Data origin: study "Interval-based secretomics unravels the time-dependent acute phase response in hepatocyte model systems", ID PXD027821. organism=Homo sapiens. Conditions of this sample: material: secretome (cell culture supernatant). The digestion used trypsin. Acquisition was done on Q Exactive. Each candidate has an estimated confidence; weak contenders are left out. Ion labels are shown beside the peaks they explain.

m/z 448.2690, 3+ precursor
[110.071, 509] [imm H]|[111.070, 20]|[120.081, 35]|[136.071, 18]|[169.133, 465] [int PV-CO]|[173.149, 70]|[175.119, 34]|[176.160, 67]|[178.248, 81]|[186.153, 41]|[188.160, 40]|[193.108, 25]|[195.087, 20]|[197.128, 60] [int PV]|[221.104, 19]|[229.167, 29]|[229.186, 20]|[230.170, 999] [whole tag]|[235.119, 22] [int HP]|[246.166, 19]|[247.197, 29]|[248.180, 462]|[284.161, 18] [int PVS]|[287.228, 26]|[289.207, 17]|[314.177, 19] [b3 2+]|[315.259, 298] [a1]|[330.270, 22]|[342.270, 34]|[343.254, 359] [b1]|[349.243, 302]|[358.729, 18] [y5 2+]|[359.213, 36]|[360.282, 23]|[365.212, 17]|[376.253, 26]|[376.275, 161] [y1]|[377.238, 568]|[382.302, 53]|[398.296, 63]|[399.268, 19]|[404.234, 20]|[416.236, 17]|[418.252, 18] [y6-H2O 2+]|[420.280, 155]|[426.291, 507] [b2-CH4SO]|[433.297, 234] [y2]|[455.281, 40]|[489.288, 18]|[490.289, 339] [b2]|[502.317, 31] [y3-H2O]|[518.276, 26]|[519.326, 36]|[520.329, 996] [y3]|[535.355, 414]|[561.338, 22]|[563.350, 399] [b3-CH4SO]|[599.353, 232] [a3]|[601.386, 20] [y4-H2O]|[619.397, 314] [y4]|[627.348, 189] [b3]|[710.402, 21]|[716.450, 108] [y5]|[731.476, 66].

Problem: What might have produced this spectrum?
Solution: [TMT6plex]-IM[Oxidation]HPVSGK[TMT6plex], confident